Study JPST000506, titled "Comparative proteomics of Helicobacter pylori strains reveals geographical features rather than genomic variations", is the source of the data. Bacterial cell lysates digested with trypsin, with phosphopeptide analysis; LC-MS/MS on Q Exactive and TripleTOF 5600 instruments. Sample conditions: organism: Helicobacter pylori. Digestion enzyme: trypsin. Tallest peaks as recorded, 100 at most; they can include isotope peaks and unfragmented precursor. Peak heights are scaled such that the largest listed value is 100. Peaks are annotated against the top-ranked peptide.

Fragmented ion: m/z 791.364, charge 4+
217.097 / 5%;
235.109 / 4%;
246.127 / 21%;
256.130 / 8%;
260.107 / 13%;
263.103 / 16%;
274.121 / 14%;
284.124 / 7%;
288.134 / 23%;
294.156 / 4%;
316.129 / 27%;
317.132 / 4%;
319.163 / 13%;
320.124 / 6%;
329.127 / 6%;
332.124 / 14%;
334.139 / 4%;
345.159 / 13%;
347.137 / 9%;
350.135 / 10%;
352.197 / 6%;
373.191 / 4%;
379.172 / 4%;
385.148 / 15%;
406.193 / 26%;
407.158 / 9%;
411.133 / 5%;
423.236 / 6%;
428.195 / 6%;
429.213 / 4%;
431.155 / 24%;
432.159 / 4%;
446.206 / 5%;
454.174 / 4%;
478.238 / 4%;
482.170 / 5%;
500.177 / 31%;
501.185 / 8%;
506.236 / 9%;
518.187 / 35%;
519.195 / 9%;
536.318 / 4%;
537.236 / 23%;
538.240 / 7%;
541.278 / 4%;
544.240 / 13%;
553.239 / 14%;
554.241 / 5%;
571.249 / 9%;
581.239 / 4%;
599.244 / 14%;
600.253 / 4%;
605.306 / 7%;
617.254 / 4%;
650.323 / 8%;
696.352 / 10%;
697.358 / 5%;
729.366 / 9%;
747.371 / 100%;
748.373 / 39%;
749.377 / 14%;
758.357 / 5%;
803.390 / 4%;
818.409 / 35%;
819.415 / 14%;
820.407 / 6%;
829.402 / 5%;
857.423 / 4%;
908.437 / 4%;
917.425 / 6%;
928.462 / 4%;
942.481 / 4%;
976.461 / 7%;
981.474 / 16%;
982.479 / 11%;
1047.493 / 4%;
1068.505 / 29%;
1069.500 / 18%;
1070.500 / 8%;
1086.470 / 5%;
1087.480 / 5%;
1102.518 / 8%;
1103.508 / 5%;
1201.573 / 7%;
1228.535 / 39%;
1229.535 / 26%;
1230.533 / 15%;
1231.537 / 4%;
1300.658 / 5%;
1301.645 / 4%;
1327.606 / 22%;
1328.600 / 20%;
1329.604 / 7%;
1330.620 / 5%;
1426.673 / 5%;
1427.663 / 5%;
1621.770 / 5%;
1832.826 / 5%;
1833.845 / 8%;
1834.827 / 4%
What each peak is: 319.163 = y3; 406.193 = y4; 537.236 = y5; 650.323 = y6; 747.371 = y7; 818.409 = y8; 981.474 = y9; 1068.505 = y10; 1228.535 = y11; 1327.606 = y12; 1426.673 = y13; 1832.826 = y17; 334.139 = b3; 729.366 = y7-H2O; 316.129 = b3-H2O; 431.155 = b4-H2O; 518.187 = b5-H2O; 617.254 = b6-H2O; 235.109 = int(YA); 246.127 = int(C[+57.0215]L-CO); 260.107 = int(VC[+57.0215]); 263.103 = int(FD); 274.121 = int(C[+57.0215]L); 294.156 = int(GHV); 320.124 = int(GFD); 329.127 = int(SVC[+57.0215]-H2O); 332.124 = int(FDS-H2O); 345.159 = int(C[+57.0215]LA); 347.137 = int(SVC[+57.0215]); 350.135 = int(FDS); 352.197 = int(TLH); 373.191 = int(VC[+57.0215]L); 407.158 = int(GFDS); 411.133 = int(C[+57.0215]SY); 423.236 = int(ATLH); 429.213 = int(PLMS); 446.206 = int(C[+57.0215]LAT); 482.170 = int(C[+57.0215]SYA); 506.236 = int(PN[+0.9840]GHV); 544.240 = int(PLMSD); 605.306 = int(PN[+0.9840]GHVV); 317.132 = b3-H2O iso1; 432.159 = b4-H2O iso1; 519.195 = b5-H2O iso1; 538.240 = y5 iso1; 748.373 = y7 iso1; 749.377 = y7 iso2; 819.415 = y8 iso1; 820.407 = y8 iso2; 982.479 = y9 iso1; 1069.500 = y10 iso1; 1070.500 = y10 iso2; 1229.535 = y11 iso1; 1230.533 = y11 iso2; 1231.537 = y11 iso3; 1328.600 = y12 iso1; 1329.604 = y12 iso2; 1330.620 = y12 iso3; 1427.663 = y13 iso1; 1833.845 = y17 iso1; 1834.827 = y17 iso2
Matches: {"EGFDSVC[+57.0215]LATLHPN[+0.9840]GHVVC[+57.0215]SYAPLMSDGK": "90%"}
PTMs: carbamidomethylation on C7, deamidation on N14 and carbamidomethylation on C19
Calculated mass: 3161.4256 Da
Share of listed intensity explained: 75%
Bonds covered: 13 of 28
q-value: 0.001
Measured neutral mass: 3161.427 Da
Stretches of unproven order: E1-F3, D4-H12, P13-H16, D27-K29